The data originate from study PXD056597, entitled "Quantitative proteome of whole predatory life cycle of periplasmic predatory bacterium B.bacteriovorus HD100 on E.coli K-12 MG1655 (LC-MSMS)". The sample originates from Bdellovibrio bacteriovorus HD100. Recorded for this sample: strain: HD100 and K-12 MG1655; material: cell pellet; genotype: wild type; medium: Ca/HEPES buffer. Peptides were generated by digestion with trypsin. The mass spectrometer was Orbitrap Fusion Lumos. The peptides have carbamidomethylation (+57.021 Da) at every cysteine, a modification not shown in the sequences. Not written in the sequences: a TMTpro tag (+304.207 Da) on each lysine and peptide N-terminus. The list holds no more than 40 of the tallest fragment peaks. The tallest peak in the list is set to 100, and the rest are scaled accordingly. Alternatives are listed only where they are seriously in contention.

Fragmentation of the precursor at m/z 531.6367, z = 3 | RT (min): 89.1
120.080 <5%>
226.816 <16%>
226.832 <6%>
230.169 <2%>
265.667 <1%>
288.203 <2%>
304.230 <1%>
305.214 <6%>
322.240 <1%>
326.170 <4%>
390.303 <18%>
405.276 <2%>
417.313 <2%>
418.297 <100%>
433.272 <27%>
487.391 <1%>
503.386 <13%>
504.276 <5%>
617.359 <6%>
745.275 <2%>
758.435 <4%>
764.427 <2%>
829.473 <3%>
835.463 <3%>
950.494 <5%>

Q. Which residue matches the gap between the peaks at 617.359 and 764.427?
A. The spacing comes out at 147.068. That corresponds to phenylalanine (F), residue mass 147.068.

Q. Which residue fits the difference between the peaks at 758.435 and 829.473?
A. With a residue mass of 71.037, alanine (A) matches the gap of 71.038.

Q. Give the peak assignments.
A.
  288.203 y2
  504.276 y4
  617.359 y5
  764.427 y6
  835.463 y7
  950.494 y8
  433.272 b1
  758.435 b4
  829.473 b5
  405.276 a1
  326.170 int. PLD
  120.080 immonium F
  305.214 tag ion

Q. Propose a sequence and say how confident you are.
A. QPLDAFLSELR, 99%

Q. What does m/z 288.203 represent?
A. Identity of m/z 288.203: y2 - the last 2 residues (LR), charge 1+.

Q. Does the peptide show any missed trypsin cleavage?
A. No missed sites.